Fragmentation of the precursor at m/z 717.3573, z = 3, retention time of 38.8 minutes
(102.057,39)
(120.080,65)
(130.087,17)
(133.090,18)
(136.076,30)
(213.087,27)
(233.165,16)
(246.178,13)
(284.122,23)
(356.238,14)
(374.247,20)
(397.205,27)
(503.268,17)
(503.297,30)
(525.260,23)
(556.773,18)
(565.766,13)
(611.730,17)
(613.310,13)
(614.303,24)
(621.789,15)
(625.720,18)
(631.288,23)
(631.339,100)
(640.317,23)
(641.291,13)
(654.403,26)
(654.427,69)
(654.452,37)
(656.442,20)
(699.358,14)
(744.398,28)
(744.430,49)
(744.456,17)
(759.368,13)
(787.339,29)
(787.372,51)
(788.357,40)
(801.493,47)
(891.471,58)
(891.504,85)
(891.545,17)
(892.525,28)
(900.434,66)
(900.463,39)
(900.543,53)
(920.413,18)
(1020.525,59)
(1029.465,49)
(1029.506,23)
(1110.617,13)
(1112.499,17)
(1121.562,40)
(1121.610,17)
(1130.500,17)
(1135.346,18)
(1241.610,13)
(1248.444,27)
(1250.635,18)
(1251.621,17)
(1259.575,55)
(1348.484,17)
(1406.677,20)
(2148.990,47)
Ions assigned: 120.080 Imm-F, 130.087 y1-NH3, 213.087 b2, 246.178 y2, 284.122 b3, 374.247 y3, 397.205 b4, 525.260 b5, 614.303 y5-NH3, 631.339 y5, 744.430 y6, 759.368 a7, 787.372 b7, 891.504 y7, 900.434 b8, 1020.525 y8, 1029.506 b9, 1121.562 y9, 1250.635 y10, 1259.575 b11
Candidates:
  DPALQDFIETEFLQEQVK (confidence 99%)
PTMs: none
Theoretical neutral mass: 2149.0579 Da
Bonds covered: 13 of 17
Protein: Ferritin-like protein (X801_05009, A0A1S8WX80)
Position in protein: 123-140
Protein's organism: Opisthorchis viverrini

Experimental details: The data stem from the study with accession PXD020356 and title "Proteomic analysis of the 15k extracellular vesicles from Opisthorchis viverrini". Species sampled: Opisthorchis viverrini. The study characterises the proteome of the larger extracellular vesicles (microvesicles pelleting at 15,000 g) released by the liver fluke Opisthorchis viverrini. Vesicles were split into surface-exposed peptides, luminal cargo and membrane-associated proteins, and each fraction was analysed by LC-MS/MS. The digestion used trypsin. Spectrometer: TripleTOF 6600.